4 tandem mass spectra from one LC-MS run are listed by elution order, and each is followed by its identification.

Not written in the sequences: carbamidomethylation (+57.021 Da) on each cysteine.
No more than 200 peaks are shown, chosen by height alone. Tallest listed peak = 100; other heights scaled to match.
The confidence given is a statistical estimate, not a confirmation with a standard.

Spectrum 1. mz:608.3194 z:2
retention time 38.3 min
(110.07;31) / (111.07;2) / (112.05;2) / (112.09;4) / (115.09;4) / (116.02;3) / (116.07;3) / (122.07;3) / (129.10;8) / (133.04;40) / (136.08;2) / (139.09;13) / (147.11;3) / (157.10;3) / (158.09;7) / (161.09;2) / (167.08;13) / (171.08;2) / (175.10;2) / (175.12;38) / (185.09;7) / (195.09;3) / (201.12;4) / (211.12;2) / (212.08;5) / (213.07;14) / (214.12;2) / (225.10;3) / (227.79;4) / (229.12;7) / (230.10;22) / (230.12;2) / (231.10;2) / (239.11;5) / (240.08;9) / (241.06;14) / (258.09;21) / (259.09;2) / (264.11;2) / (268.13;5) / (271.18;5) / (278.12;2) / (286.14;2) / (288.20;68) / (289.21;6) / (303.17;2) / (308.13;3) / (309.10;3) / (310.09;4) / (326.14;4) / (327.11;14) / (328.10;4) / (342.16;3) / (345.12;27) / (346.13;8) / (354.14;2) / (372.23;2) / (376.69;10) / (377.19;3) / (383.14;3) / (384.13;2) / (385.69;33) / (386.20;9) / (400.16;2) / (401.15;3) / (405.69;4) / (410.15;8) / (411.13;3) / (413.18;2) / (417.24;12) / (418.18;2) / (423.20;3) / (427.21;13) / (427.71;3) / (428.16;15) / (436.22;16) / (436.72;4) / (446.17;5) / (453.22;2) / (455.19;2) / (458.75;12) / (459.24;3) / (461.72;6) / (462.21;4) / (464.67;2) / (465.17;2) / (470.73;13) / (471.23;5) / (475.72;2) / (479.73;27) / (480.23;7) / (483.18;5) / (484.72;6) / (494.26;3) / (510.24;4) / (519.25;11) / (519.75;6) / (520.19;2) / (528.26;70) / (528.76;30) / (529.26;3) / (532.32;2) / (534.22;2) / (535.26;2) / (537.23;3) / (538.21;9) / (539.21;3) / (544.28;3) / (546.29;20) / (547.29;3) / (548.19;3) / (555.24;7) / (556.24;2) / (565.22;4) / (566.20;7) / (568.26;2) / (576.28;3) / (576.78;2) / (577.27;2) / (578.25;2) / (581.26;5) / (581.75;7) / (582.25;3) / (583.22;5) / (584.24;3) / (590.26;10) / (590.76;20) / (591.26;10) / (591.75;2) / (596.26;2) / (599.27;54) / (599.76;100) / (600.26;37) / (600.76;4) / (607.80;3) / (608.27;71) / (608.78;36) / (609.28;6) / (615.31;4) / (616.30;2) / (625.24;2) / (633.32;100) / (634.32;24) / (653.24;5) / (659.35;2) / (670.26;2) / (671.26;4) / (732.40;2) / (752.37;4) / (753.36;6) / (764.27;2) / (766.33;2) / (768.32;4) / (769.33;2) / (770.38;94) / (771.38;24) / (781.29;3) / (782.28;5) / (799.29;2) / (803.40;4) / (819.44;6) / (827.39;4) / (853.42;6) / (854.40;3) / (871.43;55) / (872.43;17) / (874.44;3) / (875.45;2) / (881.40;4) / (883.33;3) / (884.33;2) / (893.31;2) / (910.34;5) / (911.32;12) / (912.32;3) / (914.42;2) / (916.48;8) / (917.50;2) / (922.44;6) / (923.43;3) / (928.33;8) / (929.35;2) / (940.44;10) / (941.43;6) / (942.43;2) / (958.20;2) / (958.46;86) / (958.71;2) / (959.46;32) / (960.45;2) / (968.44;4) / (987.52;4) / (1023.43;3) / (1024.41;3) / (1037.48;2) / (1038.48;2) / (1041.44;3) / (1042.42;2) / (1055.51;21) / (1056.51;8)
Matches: {"VEAPSAETQKR": 0.90}
Share of listed intensity explained: 5% | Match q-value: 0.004 | Precursor neutral mass: 1214.624 Da
Fragment ions: 175.12 y1 +R, 532.32 y4 +TQK, 732.40 y6 +AE, 916.48 y8 +PS, 458.75 y8++, 987.52 y9 +A, 494.26 y9++, 229.12 b2 +VE, 158.09 y1-NH3, 201.12 a2, 112.09 imm(R-NH3), 230.12 b2 isotope, 459.24 y8++ isotope
Likely co-fragmented peptide: CPSTHSEELR, 2+, precursor 608.27. Ions: 258.09 b2, 288.20 y2, 345.12 b3, 417.24 y3, 446.17 b4, 546.29 y4, 633.32 y5, 670.26 b6, 770.38 y6, 871.43 y7, 958.46 y8, 1055.51 y9

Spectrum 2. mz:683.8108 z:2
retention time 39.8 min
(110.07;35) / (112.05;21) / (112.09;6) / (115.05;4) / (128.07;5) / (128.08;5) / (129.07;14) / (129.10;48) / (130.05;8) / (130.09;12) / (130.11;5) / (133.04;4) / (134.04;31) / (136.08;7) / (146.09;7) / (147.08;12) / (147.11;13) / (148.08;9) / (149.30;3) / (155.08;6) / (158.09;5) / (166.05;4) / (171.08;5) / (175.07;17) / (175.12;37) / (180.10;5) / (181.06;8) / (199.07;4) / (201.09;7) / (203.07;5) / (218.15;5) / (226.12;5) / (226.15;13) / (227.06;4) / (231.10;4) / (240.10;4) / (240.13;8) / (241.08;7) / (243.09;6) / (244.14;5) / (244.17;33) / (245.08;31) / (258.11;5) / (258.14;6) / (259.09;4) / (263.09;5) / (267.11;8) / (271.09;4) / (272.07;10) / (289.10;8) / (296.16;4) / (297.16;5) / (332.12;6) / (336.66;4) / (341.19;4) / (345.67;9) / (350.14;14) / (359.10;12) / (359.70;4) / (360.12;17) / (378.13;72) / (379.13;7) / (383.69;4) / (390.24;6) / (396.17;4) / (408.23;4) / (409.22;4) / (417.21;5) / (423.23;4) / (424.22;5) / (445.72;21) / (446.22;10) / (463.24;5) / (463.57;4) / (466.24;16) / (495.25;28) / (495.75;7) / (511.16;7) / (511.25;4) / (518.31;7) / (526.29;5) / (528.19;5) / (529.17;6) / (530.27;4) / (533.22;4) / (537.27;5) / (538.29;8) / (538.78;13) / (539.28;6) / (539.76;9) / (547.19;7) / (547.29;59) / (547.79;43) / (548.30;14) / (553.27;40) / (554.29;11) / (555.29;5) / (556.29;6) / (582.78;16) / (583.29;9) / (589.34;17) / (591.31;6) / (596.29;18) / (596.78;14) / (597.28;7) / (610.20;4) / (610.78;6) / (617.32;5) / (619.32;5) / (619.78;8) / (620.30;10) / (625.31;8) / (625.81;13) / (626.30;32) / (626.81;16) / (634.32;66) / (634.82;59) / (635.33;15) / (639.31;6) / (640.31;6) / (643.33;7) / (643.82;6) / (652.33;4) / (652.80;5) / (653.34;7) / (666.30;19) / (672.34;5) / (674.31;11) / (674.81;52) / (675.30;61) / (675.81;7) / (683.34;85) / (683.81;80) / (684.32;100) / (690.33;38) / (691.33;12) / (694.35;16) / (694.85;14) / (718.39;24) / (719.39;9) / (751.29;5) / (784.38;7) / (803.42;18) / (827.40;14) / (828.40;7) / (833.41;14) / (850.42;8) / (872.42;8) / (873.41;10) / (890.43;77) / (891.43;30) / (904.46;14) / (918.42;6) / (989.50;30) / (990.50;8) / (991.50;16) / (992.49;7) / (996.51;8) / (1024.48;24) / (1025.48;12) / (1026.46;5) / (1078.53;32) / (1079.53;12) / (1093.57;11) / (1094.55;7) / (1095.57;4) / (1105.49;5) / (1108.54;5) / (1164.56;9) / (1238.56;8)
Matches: {"QCSSTLHSGAYR": 0.99}
Share of listed intensity explained: 28% | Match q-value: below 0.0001 | Precursor neutral mass: 1365.607 Da
Fragment ions: 175.12 y1 +R, 409.22 y3 +AY, 466.24 y4 +G, 553.27 y5 +S, 690.33 y6 +H, 345.67 y6++, 803.42 y7 +L, 904.46 y8 +T, 991.50 y9 +S, 1078.53 y10 +S, 539.76 y10++, 1238.56 y11 +C, 619.78 y11++, 289.10 b2 +QC, 158.09 y1-NH3, 610.78 y11-H2O++, 271.09 b2-H2O, 272.07 b2-NH3, 359.10 b3-NH3, 674.81 precursor-H2O++, 675.30 precursor-NH3++, 683.81 precursor++, 110.07 imm(H), 112.09 imm(R-NH3), 133.04 imm(C(cam)), 136.08 imm(Y), 675.81 precursor-NH3++ isotope, 684.32 precursor++ isotope, 691.33 y6 isotope, 1079.53 y10 isotope

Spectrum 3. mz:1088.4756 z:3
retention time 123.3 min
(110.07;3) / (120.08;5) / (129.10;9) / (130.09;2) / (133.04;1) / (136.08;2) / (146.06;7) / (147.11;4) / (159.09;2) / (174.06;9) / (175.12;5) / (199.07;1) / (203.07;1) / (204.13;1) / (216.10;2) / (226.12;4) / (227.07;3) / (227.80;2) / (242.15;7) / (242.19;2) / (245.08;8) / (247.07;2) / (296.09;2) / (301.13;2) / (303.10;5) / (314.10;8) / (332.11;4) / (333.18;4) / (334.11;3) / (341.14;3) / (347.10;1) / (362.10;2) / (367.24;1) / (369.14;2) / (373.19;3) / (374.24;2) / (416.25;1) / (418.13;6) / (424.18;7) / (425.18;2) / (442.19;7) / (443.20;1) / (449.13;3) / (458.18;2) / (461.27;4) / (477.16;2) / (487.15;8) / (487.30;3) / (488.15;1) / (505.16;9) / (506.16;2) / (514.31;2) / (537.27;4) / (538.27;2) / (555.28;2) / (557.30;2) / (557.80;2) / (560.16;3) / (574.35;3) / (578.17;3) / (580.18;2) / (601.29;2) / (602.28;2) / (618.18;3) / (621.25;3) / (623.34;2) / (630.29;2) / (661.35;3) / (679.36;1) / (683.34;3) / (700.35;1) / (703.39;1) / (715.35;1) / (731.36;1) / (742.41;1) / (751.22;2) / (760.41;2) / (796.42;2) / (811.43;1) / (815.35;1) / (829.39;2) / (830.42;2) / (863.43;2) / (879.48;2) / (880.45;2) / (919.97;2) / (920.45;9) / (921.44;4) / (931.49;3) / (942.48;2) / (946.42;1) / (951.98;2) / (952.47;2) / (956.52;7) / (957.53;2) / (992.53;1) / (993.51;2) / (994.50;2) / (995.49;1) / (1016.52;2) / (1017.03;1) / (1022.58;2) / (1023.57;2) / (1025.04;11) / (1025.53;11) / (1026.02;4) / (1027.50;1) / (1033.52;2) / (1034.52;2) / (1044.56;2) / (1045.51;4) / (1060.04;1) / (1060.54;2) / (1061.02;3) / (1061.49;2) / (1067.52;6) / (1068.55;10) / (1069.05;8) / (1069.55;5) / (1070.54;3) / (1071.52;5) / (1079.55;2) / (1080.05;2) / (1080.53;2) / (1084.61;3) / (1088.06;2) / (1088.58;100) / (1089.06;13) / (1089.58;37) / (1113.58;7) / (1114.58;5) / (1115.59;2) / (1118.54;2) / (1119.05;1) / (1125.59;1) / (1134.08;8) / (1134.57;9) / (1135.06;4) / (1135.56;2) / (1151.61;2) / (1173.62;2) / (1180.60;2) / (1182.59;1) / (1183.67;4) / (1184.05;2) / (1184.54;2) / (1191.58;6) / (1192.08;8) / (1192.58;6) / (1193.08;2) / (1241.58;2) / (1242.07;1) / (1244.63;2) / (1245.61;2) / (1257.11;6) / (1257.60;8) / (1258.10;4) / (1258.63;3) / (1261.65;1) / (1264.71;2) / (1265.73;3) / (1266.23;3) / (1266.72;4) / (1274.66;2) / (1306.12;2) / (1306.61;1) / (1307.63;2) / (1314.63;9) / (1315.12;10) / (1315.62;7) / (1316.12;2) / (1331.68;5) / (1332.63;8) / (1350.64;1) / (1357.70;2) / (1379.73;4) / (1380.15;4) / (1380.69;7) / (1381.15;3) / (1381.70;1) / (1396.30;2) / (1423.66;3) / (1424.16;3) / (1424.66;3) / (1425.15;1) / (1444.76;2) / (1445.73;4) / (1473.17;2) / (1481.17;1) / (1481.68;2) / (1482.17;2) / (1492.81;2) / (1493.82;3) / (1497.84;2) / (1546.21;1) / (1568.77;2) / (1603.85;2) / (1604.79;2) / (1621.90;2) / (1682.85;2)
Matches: {"(ac)-MEDSMDMDMSPLRPQNYLFGCELKADK": 0.99}
Share of listed intensity explained: 39% | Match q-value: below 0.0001 | Precursor neutral mass: 3262.405 Da
Fragment ions: 147.11 y1 +K, 333.18 y3 +AD, 461.27 y4 +K, 574.35 y5 +L, 703.39 y6 +E, 863.43 y7 +C, 920.45 y8 +G, 1067.52 y9 +F, 1180.60 y10 +L, 1682.85 y14, 919.97 y15++ +R, 1025.04 y17++ +PL, 1068.55 y18++ +S, 1134.08 y19++ +M, 1191.58 y20++ +D, 1257.11 y21++ +M, 1314.63 y22++ +D, 1380.15 y23++ +M, 1423.66 y24++ +S, 1481.17 y25++ +D, 174.06 b1 +(ac)-M, 303.10 b2 +E, 418.13 b3 +D, 505.16 b4 +S, 751.22 b6 +MD, 129.10 y1-H2O, 130.09 y1-NH3, 1568.77 y13-NH3, 1016.52 y17-NH3++, 1060.04 y18-NH3++, 1182.59 y20-H2O++, 1306.12 y22-NH3++, 487.15 b4-H2O, 618.18 b5-H2O, 146.06 a1, 477.16 a4, 314.10 internal-EDS-H2O, 332.11 internal-EDS, 334.11 internal-DSM, 347.10 internal-GCE, 362.10 internal-DMD, 367.24 internal-PLR, 449.13 internal-DSMD, 538.27 internal-NYLF, 120.08 imm(F), 133.04 imm(C(cam)), 136.08 imm(Y), 488.15 b4-H2O isotope, 506.16 b4 isotope, 1017.03 y17-NH3++ isotope, 1025.53 y17++ isotope, 1060.54 y18-NH3++ isotope, 1069.05 y18++ isotope, 1069.55 y18++ 2nd isotope, 1134.57 y19++ isotope, 1135.06 y19++ 2nd isotope, 1135.56 y19++ 3rd isotope, 1192.08 y20++ isotope, 1192.58 y20++ 2nd isotope, 1193.08 y20++ 3rd isotope, 1257.60 y21++ isotope, 1258.10 y21++ 2nd isotope, 1315.12 y22++ isotope, 1315.62 y22++ 2nd isotope, 1316.12 y22++ 3rd isotope, 1424.16 y24++ isotope, 1424.66 y24++ 2nd isotope, 1425.15 y24++ 3rd isotope, 1481.68 y25++ isotope, 1482.17 y25++ 2nd isotope

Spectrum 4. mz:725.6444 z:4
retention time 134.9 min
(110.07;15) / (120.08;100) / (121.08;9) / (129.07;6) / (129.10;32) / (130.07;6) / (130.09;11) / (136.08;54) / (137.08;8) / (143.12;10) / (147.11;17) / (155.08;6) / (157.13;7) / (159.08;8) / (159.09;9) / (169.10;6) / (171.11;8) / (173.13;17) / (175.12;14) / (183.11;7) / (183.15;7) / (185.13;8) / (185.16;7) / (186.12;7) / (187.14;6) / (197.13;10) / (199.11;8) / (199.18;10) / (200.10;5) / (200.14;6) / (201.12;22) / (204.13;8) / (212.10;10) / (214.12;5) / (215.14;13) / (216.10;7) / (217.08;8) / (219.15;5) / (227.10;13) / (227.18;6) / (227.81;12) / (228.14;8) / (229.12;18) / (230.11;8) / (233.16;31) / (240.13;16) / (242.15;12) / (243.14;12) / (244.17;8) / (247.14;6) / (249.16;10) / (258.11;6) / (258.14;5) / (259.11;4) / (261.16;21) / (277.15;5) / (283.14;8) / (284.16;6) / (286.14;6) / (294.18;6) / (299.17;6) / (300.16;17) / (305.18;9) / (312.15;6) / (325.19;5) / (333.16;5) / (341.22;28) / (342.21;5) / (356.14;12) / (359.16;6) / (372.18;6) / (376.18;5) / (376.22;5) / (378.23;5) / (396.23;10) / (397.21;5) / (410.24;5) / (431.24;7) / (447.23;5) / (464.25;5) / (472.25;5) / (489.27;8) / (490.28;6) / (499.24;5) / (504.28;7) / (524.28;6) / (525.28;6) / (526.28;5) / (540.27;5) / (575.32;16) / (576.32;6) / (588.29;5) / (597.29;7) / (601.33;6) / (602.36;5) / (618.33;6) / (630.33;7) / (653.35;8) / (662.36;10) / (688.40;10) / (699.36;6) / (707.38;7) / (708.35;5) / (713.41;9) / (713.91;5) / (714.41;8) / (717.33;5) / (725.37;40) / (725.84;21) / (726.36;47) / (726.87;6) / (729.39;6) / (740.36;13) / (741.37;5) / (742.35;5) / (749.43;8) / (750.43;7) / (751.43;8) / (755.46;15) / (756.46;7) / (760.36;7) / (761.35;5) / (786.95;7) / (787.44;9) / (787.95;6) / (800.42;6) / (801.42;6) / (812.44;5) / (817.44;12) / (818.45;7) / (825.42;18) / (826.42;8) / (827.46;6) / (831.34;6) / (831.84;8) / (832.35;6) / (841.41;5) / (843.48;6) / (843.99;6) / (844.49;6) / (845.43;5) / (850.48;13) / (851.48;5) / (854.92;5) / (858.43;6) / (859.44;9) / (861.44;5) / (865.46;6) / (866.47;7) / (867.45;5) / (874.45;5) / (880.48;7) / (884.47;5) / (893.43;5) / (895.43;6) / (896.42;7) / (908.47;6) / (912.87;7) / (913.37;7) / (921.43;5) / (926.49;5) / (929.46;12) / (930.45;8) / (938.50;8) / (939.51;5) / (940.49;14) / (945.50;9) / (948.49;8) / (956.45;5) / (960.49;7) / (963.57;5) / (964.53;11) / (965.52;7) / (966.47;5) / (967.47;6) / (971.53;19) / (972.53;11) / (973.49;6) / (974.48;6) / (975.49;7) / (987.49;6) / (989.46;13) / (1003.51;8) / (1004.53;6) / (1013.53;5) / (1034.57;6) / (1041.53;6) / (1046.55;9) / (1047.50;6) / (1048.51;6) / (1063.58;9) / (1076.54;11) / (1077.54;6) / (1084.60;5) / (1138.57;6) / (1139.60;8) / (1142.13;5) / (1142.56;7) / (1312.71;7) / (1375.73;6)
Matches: {"FLAGTQPEEIQLFLDLLSEPVKHFK": 0.90}
Share of listed intensity explained: 25% | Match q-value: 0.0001 | Precursor neutral mass: 2898.548 Da
Fragment ions: 147.11 y1 +K, 294.18 y2 +F, 431.24 y3 +H, 755.46 y6 +PVK, 378.23 y6++, 971.53 y8 +SE, 1084.60 y9 +L, 1312.71 y11 +DL, 713.41 y12++ +L, 786.95 y13++ +F, 843.48 y14++ +L, 880.48 y23+++, 261.16 b2 +FL, 618.33 b6, 129.10 y1-H2O, 130.09 y1-NH3, 277.15 y2-NH3, 472.25 b5-H2O, 956.45 b9-NH3, 233.16 a2, 212.10 internal-AGT-H2O, 230.11 internal-AGT, 242.15 internal-LAG, 356.14 internal-PEE, 489.27 internal-LFLD, 597.29 internal-PEEIQ, 110.07 imm(H), 120.08 imm(F), 121.08 imm(F) isotope, 713.91 y12++ isotope, 714.41 y12++ 2nd isotope, 787.44 y13++ isotope, 787.95 y13++ 2nd isotope, 843.99 y14++ isotope, 844.49 y14++ 2nd isotope, 972.53 y8 isotope

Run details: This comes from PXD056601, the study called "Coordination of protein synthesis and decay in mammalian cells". The biological source of the sample is Mus musculus. FASP digestion (TCEP reduction, iodoacetamide alkylation, trypsin/LysC), C18 StageTip desalting; nanoLC on 50 cm C18 column, 150 min gradient, Orbitrap Exploris 480, data-dependent HCD acquisition, label-free quantification. The enzyme used for digestion was trypsin. Instrument: Orbitrap Exploris 480; fragmentation: HCD.